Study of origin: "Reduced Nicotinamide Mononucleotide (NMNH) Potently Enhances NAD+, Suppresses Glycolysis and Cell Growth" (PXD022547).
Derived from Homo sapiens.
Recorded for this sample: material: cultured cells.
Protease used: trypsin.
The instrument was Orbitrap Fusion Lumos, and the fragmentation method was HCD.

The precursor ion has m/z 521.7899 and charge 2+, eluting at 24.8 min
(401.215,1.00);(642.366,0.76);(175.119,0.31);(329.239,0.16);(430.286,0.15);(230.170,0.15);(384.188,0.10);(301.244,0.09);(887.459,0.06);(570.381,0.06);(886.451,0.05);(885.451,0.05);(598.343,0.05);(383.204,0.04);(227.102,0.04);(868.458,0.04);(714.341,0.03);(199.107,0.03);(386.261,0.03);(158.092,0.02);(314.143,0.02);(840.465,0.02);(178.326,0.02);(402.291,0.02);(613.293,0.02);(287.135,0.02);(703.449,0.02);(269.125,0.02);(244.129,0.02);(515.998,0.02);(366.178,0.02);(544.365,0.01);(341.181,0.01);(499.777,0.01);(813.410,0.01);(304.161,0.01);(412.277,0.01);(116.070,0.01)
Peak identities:
  175.119 y1
  304.161 y2
  401.215 y3
  613.293 y5
  714.341 y6
  329.239 b1
  430.286 b2
  642.366 b4
  868.458 b6
  158.092 y1-NH3
  287.135 y2-NH3
  383.204 y3-H2O
  384.188 y3-NH3
  412.277 b2-H2O
  301.244 a1
  402.291 a2
  840.465 a6
  199.107 TP internal
  227.102 PE internal
  230.170 cleaved tag
Top hit: [TMT6plex]-VTPDPER
ID confidence: 98%
Modifications: a TMT 6/10/11-plex tag on the N-terminus
Formula: C42[13C]4H76N11[15N]O15
Theoretical neutral mass: 1041.5658 Da
Intensity explained: 86%
Cleavages seen: 5 of 6
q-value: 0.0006
From protein: Signal recognition particle subunit SRP72 (SRP72, O76094)
Measured neutral mass: 1041.565 Da
Residues the ladder does not order: P3-D4